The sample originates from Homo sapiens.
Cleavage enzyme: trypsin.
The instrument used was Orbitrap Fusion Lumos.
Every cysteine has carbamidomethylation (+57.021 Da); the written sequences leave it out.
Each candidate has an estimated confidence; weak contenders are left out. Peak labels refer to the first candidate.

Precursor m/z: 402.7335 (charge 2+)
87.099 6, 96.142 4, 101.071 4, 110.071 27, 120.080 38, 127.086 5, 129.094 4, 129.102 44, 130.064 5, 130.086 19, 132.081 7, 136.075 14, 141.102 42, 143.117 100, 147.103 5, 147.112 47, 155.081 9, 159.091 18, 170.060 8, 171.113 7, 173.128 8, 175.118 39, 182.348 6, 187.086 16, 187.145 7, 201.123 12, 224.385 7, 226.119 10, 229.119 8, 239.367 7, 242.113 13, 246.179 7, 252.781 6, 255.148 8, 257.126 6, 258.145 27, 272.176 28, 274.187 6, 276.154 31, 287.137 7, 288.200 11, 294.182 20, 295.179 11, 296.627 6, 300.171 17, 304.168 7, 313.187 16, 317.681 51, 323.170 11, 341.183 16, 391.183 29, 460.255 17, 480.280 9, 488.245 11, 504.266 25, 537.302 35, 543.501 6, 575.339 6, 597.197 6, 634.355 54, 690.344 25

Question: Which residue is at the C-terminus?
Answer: K, lysine.

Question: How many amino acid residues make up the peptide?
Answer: A total of 8 residues.

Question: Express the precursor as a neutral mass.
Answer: 803.452 Da [(m/z − 1.00728) × 2].

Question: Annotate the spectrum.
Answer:
120.080	imm(F)
129.102	y1-H2O
130.086	y1-NH3
143.117	a2
147.112	y1
171.113	b2
242.113	int(PGS)
294.182	y2
317.681	y6++
341.183	int(PGSV)
480.280	y4
537.302	y5
634.355	y6

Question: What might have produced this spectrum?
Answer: GIPGSVFK 98%

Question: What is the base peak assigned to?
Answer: The annotation at m/z 143.117 is a2, which stands for the first 2 residues (GI), charge 1+, minus CO.

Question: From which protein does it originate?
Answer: Glycine dehydrogenase (decarboxylating), mitochondrial (GLDC, P23378), residues 507 to 514.